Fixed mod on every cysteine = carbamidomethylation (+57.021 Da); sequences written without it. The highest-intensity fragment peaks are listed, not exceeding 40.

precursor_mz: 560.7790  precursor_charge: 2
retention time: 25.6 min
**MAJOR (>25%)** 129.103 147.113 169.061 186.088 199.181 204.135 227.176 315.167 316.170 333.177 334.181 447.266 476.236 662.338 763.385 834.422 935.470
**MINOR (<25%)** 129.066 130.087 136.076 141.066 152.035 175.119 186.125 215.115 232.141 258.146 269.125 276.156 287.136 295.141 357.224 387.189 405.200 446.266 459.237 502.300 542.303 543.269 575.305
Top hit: GQTATSVAEEK
Certainty: 0.99
Modified residues: none
Chemical formula: C45H77N13O20
Theoretical neutral mass: 1119.5408 Da
Matched intensity: 48%
Bond coverage: 9 of 10
Protein: Persulfide dioxygenase ETHE1, mitochondrial (A0A8R2ALV0)
Location: 213-223
Species: Bombyx mori
Neutral mass: 1119.543 Da
Identified fragments: 147.11 is y1 | 276.16 is y2 | 405.20 is y3 | 476.24 is y4 | 575.31 is y5 | 662.34 is y6 | 763.39 is y7 | 834.42 is y8 | 935.47 is y9 | 186.09 is b2 | 287.14 is b3 | 129.10 is y1-H2O | 130.09 is y1-NH3 | 258.15 is y2-H2O | 387.19 is y3-H2O | 459.24 is y9-H2O(2+) | 169.06 is b2-NH3 | 269.13 is b3-H2O

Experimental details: Species of origin: Bombyx mori. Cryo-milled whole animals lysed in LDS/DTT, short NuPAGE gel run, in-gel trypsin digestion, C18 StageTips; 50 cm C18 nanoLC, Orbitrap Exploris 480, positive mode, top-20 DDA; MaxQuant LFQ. Experimental condition: material: whole animal; time: pupa, day 3 post-pupation; stage: pupa. Digest: trypsin. Instrument used: Orbitrap Exploris 480. Fragmentation used: HCD.